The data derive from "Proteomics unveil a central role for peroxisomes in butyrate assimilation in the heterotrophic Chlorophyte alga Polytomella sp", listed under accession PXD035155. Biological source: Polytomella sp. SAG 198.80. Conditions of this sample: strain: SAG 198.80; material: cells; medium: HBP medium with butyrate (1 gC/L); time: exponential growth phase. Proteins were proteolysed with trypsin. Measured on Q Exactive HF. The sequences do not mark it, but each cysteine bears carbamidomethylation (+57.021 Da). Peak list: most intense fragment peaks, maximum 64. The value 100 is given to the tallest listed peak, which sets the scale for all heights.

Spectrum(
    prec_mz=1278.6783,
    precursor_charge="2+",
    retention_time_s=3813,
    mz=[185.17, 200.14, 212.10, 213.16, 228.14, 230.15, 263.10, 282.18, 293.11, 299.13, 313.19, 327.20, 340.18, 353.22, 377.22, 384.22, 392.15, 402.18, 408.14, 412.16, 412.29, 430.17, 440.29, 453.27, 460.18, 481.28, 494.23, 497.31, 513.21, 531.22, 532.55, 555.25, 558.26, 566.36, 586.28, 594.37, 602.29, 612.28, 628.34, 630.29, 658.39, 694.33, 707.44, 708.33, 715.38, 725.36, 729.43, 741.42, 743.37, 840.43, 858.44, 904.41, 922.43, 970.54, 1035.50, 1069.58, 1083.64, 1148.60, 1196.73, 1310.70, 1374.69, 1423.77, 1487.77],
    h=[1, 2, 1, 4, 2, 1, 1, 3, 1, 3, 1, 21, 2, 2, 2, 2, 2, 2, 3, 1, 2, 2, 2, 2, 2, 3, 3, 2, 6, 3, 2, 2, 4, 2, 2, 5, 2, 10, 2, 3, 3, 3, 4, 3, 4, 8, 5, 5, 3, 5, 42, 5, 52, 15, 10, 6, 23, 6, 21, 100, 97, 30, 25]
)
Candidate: VINIPNSMTVLPELLPMSIEM(+15.99)AK
Estimated probability: 90%
Calculated monoisotopic mass: 2555.3413 Da
Cleavages seen: 10 of 22
Source protein: RmlD-like substrate binding domain-containing protein (PPAR00522_LOCUS10480, A0A7S0YFU6)
Position in protein: 182-204
Observed mass: 2555.342 Da
Ions assigned:
  1310.70 y12-CH4SO
  1374.69 y12
  922.43 y8
  858.44 y8-CH4SO
  1487.77 y13
  327.20 b3
  1035.50 y9
  1148.60 y10
  1069.58 b10
  213.16 b2
  558.26 internal PMSIE
  531.22 internal PNSMT
  494.23 y4
  299.13 internal PNS
  694.33 y6
  630.29 internal PNSMTV
  440.29 b4
  453.27 internal LPEL
  412.29 a4
  430.17 internal PNSM
  200.14 y2-H2O
  340.18 internal LPE
  185.17 a2